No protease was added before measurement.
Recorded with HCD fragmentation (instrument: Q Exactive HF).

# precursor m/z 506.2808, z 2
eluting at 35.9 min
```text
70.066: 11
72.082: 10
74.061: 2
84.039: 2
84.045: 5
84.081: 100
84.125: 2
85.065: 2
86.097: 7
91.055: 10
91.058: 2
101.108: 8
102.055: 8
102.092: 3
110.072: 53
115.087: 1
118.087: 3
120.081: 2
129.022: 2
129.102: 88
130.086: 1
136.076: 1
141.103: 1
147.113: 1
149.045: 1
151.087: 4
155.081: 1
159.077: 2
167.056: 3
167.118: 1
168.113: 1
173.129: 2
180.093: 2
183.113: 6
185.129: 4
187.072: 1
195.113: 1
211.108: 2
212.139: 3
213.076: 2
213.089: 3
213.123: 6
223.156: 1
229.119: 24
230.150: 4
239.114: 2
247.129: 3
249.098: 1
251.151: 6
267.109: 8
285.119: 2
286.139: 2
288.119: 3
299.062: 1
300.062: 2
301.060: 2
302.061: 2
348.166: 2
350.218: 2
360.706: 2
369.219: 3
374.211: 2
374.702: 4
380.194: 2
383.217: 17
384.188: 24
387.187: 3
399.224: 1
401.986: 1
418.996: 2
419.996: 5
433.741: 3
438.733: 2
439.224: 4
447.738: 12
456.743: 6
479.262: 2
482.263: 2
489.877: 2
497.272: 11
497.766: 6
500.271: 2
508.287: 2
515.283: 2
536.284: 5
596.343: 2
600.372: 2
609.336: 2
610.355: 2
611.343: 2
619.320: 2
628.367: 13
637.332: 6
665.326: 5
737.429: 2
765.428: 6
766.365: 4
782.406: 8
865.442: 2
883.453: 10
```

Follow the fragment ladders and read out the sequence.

Neutral mass 1010.547 Da (precursor m/z 506.2808, 2+).

Series: y; read from: C-terminus; start: water plus a proton (19.018):
y1 118.087: +99.069 = V
y2 247.129: +129.042 = E
y3 384.188: +137.059 = H
y4 497.272: +113.084 = L/I
y5 596.343: +99.071 = V
y 782.406: +186.063 = a gap (could be W, or A + D, or E + G, in either order)
y 883.453: +101.047 = T
Remainder from the last y ion to MH+: 128.10 = K

b series, reading in from the N-terminus, initial value a proton (1.007):
b2 230.150: +229.143 = a gap (could be K + T, in either order)
b 515.283: +285.133 = a gap (could be E + R, or V + W, in either order)
b 628.367: +113.084 = L/I
b 765.428: +137.061 = H
Taking water and the last b ion from MH+ leaves 228.12 = a gap (could be D + L/I, or E + V, in either order)

The steps fix KT<186.063>VLHEV, where a mass stands for residues that they leave open. I and L are not distinguished.

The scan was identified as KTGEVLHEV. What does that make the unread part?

GE weighs 186.064, for the gap of 186.063.
The peptide's calculated mass is 1010.540 Da.

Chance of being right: 99%
Annotation:
118.087,y1
247.129,y2
384.188,y3
497.272,y4
596.343,y5
782.406,y7
883.453,y8
230.150,b2
515.283,b5
628.367,b6
765.428,b7
383.217,b7(2+)
447.738,b8(2+)
229.119,y2-18
479.262,y4-18
865.442,y8-18
212.139,b2-18
213.123,b2-17
610.355,b6-18
611.343,b6-17
374.211,b7-18(2+)
374.702,b7-17(2+)
438.733,b8-18(2+)
439.224,b8-17(2+)
101.108,a1
600.372,a6
737.429,a7
497.766,prec-17(2+)
286.139,internal GEV
288.119,internal TGE
350.218,internal VLH
380.194,internal LHE
387.187,internal TGEV
399.224,internal GEVL
72.082,immonium V
74.061,immonium T
84.045,immonium E-18
84.081,immonium K-17
86.097,immonium L/I
102.055,immonium E
110.072,immonium H